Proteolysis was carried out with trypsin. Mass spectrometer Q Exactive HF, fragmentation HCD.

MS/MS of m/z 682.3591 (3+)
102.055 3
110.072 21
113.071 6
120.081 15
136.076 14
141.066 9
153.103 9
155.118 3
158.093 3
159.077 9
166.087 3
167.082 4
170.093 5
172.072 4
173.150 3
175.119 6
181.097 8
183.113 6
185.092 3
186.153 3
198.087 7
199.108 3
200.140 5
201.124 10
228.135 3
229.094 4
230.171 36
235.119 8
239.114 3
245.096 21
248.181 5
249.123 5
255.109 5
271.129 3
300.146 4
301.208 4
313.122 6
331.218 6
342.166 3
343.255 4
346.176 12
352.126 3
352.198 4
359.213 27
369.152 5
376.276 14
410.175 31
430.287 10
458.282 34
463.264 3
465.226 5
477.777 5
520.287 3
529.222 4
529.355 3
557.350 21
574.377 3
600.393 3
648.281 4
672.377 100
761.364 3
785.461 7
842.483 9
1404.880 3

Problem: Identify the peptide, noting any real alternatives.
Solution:
* [+229.1629]-EVVDIGTGGNLLTHPM[+15.9949]F	almost certain, 99%

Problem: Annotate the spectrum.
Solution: b4+ at 672.377, whole tag at 230.171, b2+ at 458.282, y3+ at 410.175, b1+ at 359.213, b3+ at 557.350, H immonium at 110.072, internal PM[+15.9949] at 245.096, F immonium at 120.081, y3-CH4SO+ at 346.176, a2+ at 430.287, internal GT at 159.077, b6+ at 842.483, internal GT-H2O at 141.066, internal HP at 235.119, b5+ at 785.461, y2+ at 313.122, a1+ at 331.218, y2-CH4SO+ at 249.123, internal NL-CO at 200.140, y4-H2O+ at 529.222, y5+ at 648.281, internal LTH at 352.198, internal GN at 172.072, internal GGN at 229.094, a3+ at 529.355, internal TH at 239.114, internal NL at 228.135, y1+ at 166.087, E immonium at 102.055, y6+ at 761.364

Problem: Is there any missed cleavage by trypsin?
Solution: No.